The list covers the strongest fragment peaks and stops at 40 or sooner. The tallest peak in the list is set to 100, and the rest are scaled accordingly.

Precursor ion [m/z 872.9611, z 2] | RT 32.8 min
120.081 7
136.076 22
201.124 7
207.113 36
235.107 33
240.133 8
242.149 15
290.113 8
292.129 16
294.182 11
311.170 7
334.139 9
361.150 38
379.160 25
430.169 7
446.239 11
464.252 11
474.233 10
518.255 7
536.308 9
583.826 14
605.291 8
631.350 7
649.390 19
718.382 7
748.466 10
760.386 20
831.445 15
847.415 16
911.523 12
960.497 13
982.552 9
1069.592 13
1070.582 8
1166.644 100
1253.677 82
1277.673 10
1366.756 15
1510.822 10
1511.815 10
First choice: AYGSISPSAYVLEIFK - very strong, 99%
Chemical formula: C83H125N17O24 | Precursor error: -0.4 ppm | Share of listed intensity explained: 73% | Cleavages seen: 12 of 15 | Taxon: Homo sapiens
Fragment annotation:
ion	m/z
y10	1166.644
y11	1253.677
b4-H2O	361.150
a2	207.113
b2	235.107
b4	379.160
imm(Y)	136.076
y5	649.390
b3	292.129
y12	1366.756
y10 2+	583.826
y9	1069.592
y7	911.523
y2	294.182
y14 isotope	1511.815
y6	748.466
b5-H2O	474.233
y14	1510.822
y8	982.552
y4	536.308
imm(F)	120.081
int(SI)	201.124

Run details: Organism of origin: Homo sapiens. Conditions of this sample: run type: fraction series; strain: HEK293; material: cells; fraction: 11. Fragmentation by HCD.